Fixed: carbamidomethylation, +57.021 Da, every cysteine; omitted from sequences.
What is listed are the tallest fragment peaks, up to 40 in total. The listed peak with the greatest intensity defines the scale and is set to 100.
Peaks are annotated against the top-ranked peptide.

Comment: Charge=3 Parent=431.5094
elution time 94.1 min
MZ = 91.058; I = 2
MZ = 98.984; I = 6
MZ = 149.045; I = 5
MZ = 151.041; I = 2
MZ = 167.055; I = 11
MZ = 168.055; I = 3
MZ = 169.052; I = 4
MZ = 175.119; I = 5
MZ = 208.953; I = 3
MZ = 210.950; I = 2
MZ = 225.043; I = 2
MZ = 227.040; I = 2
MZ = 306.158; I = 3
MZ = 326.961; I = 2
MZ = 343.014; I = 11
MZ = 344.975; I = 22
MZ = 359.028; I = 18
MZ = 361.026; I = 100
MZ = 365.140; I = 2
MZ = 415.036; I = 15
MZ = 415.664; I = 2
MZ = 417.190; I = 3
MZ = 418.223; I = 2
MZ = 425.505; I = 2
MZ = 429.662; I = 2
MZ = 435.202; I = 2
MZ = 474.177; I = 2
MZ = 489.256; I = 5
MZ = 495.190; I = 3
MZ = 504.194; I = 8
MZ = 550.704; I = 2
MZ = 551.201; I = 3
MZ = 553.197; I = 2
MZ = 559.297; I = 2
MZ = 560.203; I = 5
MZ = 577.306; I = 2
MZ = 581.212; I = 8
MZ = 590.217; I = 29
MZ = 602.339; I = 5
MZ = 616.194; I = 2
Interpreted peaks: y1 +R 175.119, y2 +M 306.158, y3 +E 435.202, y7^2+ 504.194, y9^2+ +GD 590.217, y3-18 417.190, y7-18^2+ 495.190, y8-17^2+ 553.197, y9-18^2+ 581.212, p-18^3+ 425.505
Best hit: LGDLYEEEMR with a calcium ion in place of two protons (+37.947 Da); the site is not settled
Conf.: good, 90%
Species: Homo sapiens | Measured neutral mass: 1291.506 Da

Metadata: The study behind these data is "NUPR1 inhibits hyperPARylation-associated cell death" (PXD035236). Source species: Homo sapiens. Experimental condition: strain: MiaPaCa-2; material: cell lysate immunoprecipitate; genotype: Flag-NUPR1 overexpression; treatment: control (complete DMEM); time: 24 h; extract: anti-Flag immunoprecipitation. Cleaved with trypsin. Recorded with HCD fragmentation (instrument: Q Exactive Plus).